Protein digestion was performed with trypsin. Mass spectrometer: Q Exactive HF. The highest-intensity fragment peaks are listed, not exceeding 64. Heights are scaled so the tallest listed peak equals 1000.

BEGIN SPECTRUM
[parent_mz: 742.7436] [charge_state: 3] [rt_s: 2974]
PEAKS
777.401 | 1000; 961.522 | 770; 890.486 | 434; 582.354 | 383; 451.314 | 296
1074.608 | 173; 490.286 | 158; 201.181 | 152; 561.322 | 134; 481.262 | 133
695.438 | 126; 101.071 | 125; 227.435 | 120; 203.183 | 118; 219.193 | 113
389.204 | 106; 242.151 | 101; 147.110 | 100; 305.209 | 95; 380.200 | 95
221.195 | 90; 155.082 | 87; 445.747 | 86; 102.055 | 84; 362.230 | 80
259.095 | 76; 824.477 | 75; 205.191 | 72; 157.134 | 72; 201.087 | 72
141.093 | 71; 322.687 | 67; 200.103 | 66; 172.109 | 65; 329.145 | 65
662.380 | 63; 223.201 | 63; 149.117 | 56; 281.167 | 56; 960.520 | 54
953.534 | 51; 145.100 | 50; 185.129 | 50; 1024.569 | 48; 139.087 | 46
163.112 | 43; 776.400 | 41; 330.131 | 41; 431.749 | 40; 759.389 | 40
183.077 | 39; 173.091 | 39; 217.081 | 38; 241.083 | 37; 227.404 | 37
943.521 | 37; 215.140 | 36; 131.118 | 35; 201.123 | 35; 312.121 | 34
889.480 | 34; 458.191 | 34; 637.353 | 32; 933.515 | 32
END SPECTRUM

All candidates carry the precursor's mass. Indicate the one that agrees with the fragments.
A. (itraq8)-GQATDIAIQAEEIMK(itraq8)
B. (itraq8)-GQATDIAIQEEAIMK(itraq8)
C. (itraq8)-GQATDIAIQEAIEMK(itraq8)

Candidate A: (itraq8)-GQATDIAIQAEEIMK(itraq8). Matched b and y ions stand at 14 for A, 12 for B and 12 for C.

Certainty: 0.99
Ion assignments: 451.314: y1, 582.354: y2, 695.438: y3, 824.477: y4, 953.534: y5, 1024.569: y6, 362.230: b1, 490.286: b2, 561.322: b3, 662.380: b4, 777.401: b5, 890.486: b6, 961.522: b7, 1074.608: b8, 759.389: b5-H2O, 943.521: b7-H2O, 155.082: int. AT-H2O, 157.134: int. IA-CO, 172.109: int. QA-CO, 173.091: int. AT, 183.077: int. AE-H2O, 185.129: int. IA, 200.103: int. QA, 201.087: int. AE, 217.081: int. TD, 242.151: int. IQ, 329.145: int. QAE, 101.071: imm. Q, 102.055: imm. E, 305.209: cleaved tag